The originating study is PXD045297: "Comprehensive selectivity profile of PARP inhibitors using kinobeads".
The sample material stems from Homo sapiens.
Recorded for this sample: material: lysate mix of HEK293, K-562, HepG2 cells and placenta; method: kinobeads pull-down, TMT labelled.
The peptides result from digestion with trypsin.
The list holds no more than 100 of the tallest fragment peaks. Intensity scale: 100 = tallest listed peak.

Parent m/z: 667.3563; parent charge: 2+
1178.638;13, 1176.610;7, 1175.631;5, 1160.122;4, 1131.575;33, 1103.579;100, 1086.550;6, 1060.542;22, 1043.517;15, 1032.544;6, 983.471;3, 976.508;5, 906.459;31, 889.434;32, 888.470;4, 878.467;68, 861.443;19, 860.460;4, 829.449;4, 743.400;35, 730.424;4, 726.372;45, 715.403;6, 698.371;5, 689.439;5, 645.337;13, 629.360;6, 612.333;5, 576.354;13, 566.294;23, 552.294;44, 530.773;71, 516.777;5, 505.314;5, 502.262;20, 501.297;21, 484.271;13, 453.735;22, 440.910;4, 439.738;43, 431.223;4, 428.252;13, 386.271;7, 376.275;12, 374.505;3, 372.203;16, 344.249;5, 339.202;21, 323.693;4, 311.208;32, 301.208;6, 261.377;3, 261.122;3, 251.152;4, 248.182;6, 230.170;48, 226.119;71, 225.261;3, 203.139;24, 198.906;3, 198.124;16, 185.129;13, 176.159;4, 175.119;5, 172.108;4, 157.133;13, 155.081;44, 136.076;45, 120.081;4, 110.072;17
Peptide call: [+229.1629]-RDQNYPGAIA (99%)
Mods: a TMT 6/10/11-plex tag on the N-terminus | Chemical formula: C55[13C]4H93N16[15N]O18 | Precursor error: -0.6 ppm | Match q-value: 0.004 | Protein match: Protease 1 (P15636) | Location: 342-351 | Precursor neutral mass: 1332.698 Da | Cleavage: one end was not made by the enzyme
Ions assigned:
ion	m/z
Imm-Y	136.08
y2-H2O	185.13
y2	203.14
PGA internal	226.12
cleaved tag	230.17
PGAI internal	339.20
b1	386.27
y5	428.25
b5^2	453.74
b2-NH3	484.27
b2	501.30
b6^2	502.26
b7^2	530.77
b8^2	566.29
b3-NH3	612.33
b3	629.36
a4	715.40
b4-NH3	726.37
b4	743.40
a5	878.47
b5-NH3	889.43
b5	906.46
a7	1032.54
b7-NH3	1043.52
b7	1060.54
a8	1103.58
b8	1131.58